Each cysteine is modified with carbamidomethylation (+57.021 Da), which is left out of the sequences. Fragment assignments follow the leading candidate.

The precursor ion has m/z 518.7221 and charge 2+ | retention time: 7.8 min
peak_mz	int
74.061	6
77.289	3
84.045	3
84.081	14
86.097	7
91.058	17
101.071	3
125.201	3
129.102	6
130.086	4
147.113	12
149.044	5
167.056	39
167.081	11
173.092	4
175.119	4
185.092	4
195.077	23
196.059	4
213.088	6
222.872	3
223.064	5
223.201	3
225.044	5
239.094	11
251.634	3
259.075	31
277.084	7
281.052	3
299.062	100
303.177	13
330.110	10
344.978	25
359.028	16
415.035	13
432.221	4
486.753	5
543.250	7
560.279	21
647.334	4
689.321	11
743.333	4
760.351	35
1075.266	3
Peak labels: {"y1": 175.119, "y2": 303.177, "y3": 432.221, "y4": 560.279, "y5": 689.321, "y6": 760.351, "b2": 277.084, "y4-NH3": 543.250, "y6-NH3": 743.333, "b2-CH4SO": 213.088, "b2-H2O": 259.075, "b3-H2O": 330.110, "imm. E-H2O": 84.045, "imm. Q": 101.071}
Best hit: EM[Oxidation]AEQEQR, 99%
Modified residues: oxidation on M2
Calculated mass: 1035.4291 Da
Mass error: +0.5 ppm
Cleavages seen: 6 of 7
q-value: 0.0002
Protein match: RDX (MEDL_36806, A0A8S3T3C9)
Residues: 357-364
Taxon: Mytilus edulis
Residues whose order the peaks leave open: E1-M2

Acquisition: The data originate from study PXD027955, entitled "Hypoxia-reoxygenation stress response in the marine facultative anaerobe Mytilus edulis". The sample under study is from Mytilus edulis. Experimental condition: material: digestive gland mitochondria; extract: phosphoprotein enrichment; treatment: hypoxia-reoxygenation (10 min anoxia, 15 min reoxygenation). Peptides were produced with trypsin as the protease. These spectra were measured on Q Exactive.